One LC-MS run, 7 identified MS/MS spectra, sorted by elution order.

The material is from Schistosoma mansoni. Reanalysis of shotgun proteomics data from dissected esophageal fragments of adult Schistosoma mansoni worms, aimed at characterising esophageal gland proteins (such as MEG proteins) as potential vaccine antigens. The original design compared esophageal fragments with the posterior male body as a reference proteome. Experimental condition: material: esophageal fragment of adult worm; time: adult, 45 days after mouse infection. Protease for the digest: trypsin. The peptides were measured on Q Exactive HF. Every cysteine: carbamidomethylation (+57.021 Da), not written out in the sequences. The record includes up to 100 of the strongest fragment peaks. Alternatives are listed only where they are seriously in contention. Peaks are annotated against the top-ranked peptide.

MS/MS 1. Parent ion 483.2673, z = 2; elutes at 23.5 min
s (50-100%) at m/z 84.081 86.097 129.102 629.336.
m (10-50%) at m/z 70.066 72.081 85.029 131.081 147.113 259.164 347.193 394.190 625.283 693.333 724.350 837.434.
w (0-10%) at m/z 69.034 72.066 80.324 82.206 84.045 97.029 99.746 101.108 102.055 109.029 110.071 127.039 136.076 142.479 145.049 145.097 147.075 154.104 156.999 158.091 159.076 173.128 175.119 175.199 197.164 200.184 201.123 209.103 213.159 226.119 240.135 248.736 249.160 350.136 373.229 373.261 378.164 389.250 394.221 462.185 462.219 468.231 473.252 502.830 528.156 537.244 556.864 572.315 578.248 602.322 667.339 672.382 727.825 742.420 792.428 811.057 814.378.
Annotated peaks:
  84.081 imm. K-NH3
  86.097 imm. L/I
  129.102 y1-H2O
  724.350 y6
  72.081 imm. V
  147.113 y1
  625.283 y5
  837.434 y7
  347.193 y3
  462.219 y4
  84.045 imm. E-H2O
  101.108 a1
  102.055 imm. E
  602.322 b5-NH3
  378.164 int VYD
  350.136 int YDA
  136.076 imm. Y
Sequence: KLVYDAEK (99%)
Precursor error: -3.0 ppm | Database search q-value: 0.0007 | Source protein: Proliferation-associated protein 2G4, 38kDa (M24 family) (A0A3Q0KPU0) | Residues whose order the peaks leave open: A6-E7

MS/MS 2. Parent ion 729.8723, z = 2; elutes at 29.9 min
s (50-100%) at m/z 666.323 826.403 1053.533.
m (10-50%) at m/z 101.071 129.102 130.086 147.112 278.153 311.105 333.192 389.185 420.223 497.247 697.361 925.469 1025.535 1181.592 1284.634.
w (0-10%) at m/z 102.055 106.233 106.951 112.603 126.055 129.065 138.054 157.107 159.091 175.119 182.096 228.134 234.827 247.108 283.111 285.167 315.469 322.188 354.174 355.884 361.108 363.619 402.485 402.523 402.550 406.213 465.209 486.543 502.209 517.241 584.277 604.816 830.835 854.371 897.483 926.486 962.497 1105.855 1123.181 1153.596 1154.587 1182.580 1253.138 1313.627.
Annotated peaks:
  826.403 b7
  1053.533 b9
  925.469 b8
  129.102 y1-H2O
  147.112 y1
  1284.634 y11-H2O
  1181.592 b10
  497.247 b4
  697.361 b6
  278.153 y2
  130.086 y1-NH3
  389.185 y3-NH3
  101.071 imm. Q
  1025.535 a9
  897.483 a8
  1153.596 a10
  517.241 y4-NH3
  584.277 b5
  406.213 y3
  962.497 y8
  228.134 int VQ
  102.055 imm. E
  285.167 b2
Sequence: RQPDSIEVQQMK (99%)
Precursor error: +0.3 ppm | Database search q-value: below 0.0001 | Source protein: Putative merlin/moesin/ezrin/radixin (G4VND1) | Residues whose order the peaks leave open: R1-Q2, P3-D4

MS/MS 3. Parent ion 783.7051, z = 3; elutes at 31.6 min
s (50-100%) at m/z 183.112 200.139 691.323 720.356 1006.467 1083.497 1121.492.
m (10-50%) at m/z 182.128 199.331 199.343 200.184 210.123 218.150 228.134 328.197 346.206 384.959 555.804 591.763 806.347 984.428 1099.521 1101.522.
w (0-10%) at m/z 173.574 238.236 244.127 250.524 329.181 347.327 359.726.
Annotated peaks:
  1121.492 y10
  200.139 a2
  1083.497 b9-NH3
  691.323 y6
  1006.467 y9
  806.347 y7
  218.150 y2
  210.123 b2-H2O
  984.428 b8-NH3
  328.197 y3-H2O
  346.206 y3
  228.134 b2
  329.181 a3
  244.127 int KD
Sequence: QVEEERETVKDSLDSEEQAK (90%)
Precursor error: -1.9 ppm | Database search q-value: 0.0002 | Residues whose order the peaks leave open: Q1-V2, E3-K10, S12-L13, S15-E17, A19-K20

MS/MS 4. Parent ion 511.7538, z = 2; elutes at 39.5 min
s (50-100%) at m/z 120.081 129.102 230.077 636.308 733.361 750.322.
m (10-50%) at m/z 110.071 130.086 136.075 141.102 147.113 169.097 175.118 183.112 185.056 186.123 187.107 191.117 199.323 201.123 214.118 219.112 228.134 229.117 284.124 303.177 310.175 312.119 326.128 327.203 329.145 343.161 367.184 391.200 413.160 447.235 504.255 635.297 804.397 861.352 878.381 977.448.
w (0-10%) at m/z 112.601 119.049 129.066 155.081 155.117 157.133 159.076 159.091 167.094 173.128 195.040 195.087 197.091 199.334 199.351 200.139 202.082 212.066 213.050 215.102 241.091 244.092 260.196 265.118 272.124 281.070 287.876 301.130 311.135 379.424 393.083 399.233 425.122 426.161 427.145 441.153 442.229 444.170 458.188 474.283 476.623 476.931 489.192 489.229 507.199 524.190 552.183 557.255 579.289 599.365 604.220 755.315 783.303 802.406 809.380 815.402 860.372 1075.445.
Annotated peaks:
  733.361 y6
  636.308 y5
  120.081 imm. F
  191.117 a2
  219.112 b2
  804.397 y7
  175.118 y1
  303.177 y2
  367.184 y6++
  579.289 y4
Sequence: AFAPGFEQR (99%)
Precursor error: -5.0 ppm | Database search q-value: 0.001 | Source protein: Putative malate dehydrogenase (A0A3Q0KLL3) | Residues whose order the peaks leave open: A1-F2, F6-E7
Likely also present: IDNVDVQDMGHYK/3 at m/z 511.90, with y1 147.113, b2 229.117, y2 310.175, b3 343.161, b4 442.229, y3 447.235, y4 504.255, b5 557.255, y5 635.297, y6 750.322, y7 878.381, y8 977.448

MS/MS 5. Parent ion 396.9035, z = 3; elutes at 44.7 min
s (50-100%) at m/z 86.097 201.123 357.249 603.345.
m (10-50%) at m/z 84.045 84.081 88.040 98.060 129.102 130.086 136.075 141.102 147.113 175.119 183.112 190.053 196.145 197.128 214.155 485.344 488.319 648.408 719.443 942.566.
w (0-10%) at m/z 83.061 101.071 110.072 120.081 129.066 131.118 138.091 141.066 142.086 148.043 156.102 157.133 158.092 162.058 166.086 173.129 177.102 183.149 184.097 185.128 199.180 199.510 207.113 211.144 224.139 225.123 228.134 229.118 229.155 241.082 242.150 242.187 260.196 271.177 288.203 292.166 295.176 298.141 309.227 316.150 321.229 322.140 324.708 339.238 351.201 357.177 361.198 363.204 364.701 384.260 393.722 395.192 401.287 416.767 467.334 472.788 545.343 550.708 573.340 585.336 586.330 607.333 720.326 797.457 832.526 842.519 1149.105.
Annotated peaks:
  201.123 a2
  86.097 imm. L/I
  357.249 y3
  129.102 y1-H2O
  719.443 y6
  84.081 imm. K-NH3
  136.075 imm. Y
  147.113 y1
  485.344 y4
  648.408 y5
  130.086 y1-NH3
  214.155 int LQ-CO
  88.040 a1
  84.045 imm. Q-NH3
  101.071 imm. Q
  183.149 int PL-CO
  229.118 b2
  339.238 y3-H2O
  211.144 int PL
  260.196 y2
  292.166 int YK
  242.150 int LQ
  157.133 int LA-CO
  832.526 y7
  416.767 y7++
  185.128 int LA
  467.334 y4-H2O
  357.177 b3
  363.204 int AYK
  324.708 y5++
  242.187 y2-H2O
Sequence: DLQLAYKPLK (99%)
Precursor error: -2.3 ppm | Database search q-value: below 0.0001 | Residues whose order the peaks leave open: D1-L2

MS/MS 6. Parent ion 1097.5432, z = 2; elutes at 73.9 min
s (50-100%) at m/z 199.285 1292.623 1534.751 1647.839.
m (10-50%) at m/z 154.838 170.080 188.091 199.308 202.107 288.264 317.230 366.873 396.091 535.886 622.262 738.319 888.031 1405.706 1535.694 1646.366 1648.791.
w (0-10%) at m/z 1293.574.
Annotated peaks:
  1292.623 y12
  1534.751 y14
  1647.839 y15
  1405.706 y13
  738.319 y7
Sequence: FGDQVLEINDILVTGCSGTR (90%)
Precursor error: -0.8 ppm | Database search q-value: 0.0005 | Source protein: Putative syntenin (G4VM57) | Residues whose order the peaks leave open: F1-V5, N9-V13, T14-R20

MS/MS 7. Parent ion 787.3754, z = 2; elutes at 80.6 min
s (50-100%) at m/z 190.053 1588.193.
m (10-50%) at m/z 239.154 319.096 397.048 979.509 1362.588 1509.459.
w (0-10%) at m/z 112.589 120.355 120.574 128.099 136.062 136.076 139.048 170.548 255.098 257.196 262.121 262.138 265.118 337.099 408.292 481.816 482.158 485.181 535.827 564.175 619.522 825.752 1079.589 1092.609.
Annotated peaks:
  190.053 b1
  319.096 b2
  979.509 y8
  262.138 y2
  136.076 imm. Y
  482.158 b3
  255.098 b2-CH4SO
Sequence: (ac)-M(ox)EYLEQFTVIDK (90%)
Precursor error: -1.2 ppm | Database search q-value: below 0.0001 | Source protein: EF-hand domain-containing protein (A0A5K4F245) | Residues whose order the peaks leave open: E5-I10, D11-K12